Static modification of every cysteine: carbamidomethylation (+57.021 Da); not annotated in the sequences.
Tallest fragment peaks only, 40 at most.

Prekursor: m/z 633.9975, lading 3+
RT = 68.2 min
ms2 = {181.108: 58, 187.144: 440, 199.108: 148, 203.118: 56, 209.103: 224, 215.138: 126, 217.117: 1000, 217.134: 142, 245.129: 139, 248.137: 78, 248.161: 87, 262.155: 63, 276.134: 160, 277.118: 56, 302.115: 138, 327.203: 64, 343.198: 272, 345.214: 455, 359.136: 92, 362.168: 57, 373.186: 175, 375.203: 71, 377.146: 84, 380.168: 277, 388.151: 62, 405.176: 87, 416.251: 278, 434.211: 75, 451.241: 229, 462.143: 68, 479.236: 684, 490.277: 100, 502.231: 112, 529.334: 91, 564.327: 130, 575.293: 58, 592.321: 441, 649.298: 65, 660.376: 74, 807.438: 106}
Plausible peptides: {"HAGNVLPFQEFMIAPTK": 0.99}
Modifications: none | Chemical formula: C88H134N22O23S | Theoretical neutral mass: 1898.9713 Da | Precursor error: -0.3 ppm | Intensity explained: 62% | Bond coverage: 10 of 16 | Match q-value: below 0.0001 | From protein: phosphopyruvate hydratase (LMXM_14_1160, E9APW3) | Position in protein: 156-172 | Species: Leishmania mexicana | Observed mass: 1898.971 Da | Order taken from the database: H1-A2, G3-N4, P7-E10, T16-K17
Peak identities: [(248.161, "y2"), (345.214, "y3"), (416.251, "y4"), (529.334, "y5"), (660.376, "y6"), (807.438, "y7"), (209.103, "b2"), (380.168, "b4"), (479.236, "b5"), (592.321, "b6"), (327.203, "y3-H2O"), (575.293, "b6-NH3"), (181.108, "a2"), (451.241, "a5"), (564.327, "a6"), (199.108, "PT internal"), (217.134, "PF-CO internal"), (245.129, "PF internal"), (248.137, "FQ-CO internal"), (276.134, "FQ internal"), (277.118, "EF internal"), (373.186, "PFQ internal"), (405.176, "FQE internal"), (502.231, "PFQE internal"), (649.298, "PFQEF internal")]

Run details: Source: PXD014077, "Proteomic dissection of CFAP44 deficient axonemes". Sample species: Leishmania mexicana MHOM/GT/2001/U1103. Sample details: strain: MHOM/GT/2001/U1103 Cas9 T7; material: flagellar skeletons (axonemes) of promastigotes; genotype: parental (Cas9 T7); extract: detergent- and salt-insoluble flagellar skeleton fraction. Digestion was done with trypsin. The instrument in this experiment was Q Exactive; ions were fragmented by HCD.